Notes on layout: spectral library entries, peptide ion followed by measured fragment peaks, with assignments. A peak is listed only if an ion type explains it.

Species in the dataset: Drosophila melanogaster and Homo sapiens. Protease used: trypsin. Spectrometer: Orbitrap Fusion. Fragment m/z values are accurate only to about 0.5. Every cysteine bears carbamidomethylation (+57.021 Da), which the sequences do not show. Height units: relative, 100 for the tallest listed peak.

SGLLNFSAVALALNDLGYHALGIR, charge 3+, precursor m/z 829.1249
120.09   69 = Imm-F, 258.09   100 = b3, 288.18   23 = y2, 343.17   23 = a4, 345.01   32 = y3
371.13   33 = b4, 468.19   34 = b5-NH3, 485.18   22 = b5, 529.32   21 = y5, 572.99   21 = b12²⁺
632.28   18 = b6, 666.37   30 = y6, 706.86   53 = y13²⁺, 763.61   33 = y14²⁺, 798.90   76 = y15²⁺
848.45   40 = y16²⁺, 884.07   29 = y17²⁺, 886.37   63 = y8, 927.69   69 = y18²⁺, 999.46   38 = y9
1000.84   43 = y19²⁺, 1058.26   48 = y20²⁺, 1114.63   58 = y21²⁺ or y10, 1228.54   33 = y11, 1341.64   21 = y12
Confidence in the match: secure, 99%

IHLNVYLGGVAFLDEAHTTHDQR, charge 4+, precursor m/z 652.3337
120.12   45 = Imm-F, 136.10   76 = Imm-Y, 175.09   10 = y1, 251.18   17 = b2, 285.12   10 = y2-H2O
303.17   82 = y2, 364.23   9 = b3, 427.39   9 = b7²⁺, 455.93   9 = b8²⁺, 478.25   15 = b4
483.32   11 = y8²⁺, 484.42   12 = b9²⁺, 555.20   9 = y4, 577.28   67 = b5, 578.28   25 = b5 iso1
605.36   39 = y10²⁺, 656.22   18 = y5, 661.89   64 = y11²⁺, 735.39   80 = y12²⁺, 740.32   54 = b6
741.29   26 = b6 iso1, 757.26   27 = y6, 758.28   12 = y6 iso1, 770.98   100 = y13²⁺, 820.49   10 = y14²⁺
848.95   19 = y15²⁺, 853.34   11 = b7, 877.53   75 = y16²⁺, 894.32   22 = y7, 895.28   10 = y7 iso1
934.38   15 = y17²⁺, 965.30   12 = y8, 967.36   52 = b9, 968.35   30 = b9 iso1
Confidence in the match: secure, 99%

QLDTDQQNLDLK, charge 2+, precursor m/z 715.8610
129.07   100 = y1-H2O, 147.02   79 = y1, 214.15   75 = a2, 225.13   37 = b2-NH3, 242.09   42 = b2
260.13   74 = y2, 340.08   42 = b3-NH3, 357.13   33 = b3, 358.10   39 = y3-NH3, 375.15   45 = y3
488.25   30 = y4, 602.24   44 = y5, 706.65   97 = prec-H2O²⁺, 730.36   36 = y6, 858.33   33 = y7
973.42   28 = y8, 1074.48   40 = y9, 1189.51   43 = y10
Confidence in the match: secure, 99%